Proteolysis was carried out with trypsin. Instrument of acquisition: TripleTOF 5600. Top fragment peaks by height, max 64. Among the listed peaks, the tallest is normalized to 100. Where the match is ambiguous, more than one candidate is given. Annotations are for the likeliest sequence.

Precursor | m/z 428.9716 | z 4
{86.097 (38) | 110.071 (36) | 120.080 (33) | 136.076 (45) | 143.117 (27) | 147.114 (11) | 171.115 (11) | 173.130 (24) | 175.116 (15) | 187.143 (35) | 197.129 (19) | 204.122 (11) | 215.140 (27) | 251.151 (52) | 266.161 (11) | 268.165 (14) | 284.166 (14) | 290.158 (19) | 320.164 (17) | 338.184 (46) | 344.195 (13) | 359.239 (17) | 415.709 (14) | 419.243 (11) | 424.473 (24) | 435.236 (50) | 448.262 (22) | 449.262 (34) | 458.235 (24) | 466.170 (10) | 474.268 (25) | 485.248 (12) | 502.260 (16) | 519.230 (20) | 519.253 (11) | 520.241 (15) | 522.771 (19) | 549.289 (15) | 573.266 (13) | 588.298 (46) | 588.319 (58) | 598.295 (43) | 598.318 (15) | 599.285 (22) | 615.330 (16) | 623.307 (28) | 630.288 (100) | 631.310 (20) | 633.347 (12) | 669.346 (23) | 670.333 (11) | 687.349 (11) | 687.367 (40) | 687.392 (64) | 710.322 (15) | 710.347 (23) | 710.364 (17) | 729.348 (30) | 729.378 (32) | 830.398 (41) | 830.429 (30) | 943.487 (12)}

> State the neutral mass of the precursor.
Computed: 1711.857 Da. Method: (m/z − 1.00728) × 4.

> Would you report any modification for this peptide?
Nope.

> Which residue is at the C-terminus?
Lysine [K].

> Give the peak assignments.
147.114: y1; 284.166: y2; 458.235: y4; 573.266: y5; 630.288: y6; 729.348: y7; 830.398: y8; 415.709: y8^2; 943.487: y9; 522.771: y10^2; 251.151: b2; 338.184: b3; 435.236: b4; 598.295: b5; 669.346: b6; 266.161: y2-18; 549.289: y11-18^2; 631.310: y12-17^2; 424.473: precursor-18^4; 187.143: internal TL-28; 197.129: internal TL-18; 215.140: internal TL; 86.097: immonium L/I; 110.071: immonium H; 136.076: immonium Y

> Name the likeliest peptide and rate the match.
HLSPYATLTVGDSSHK (0.99)

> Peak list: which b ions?
b2, b3, b4, b5 and b6.

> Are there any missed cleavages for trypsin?
No site was missed.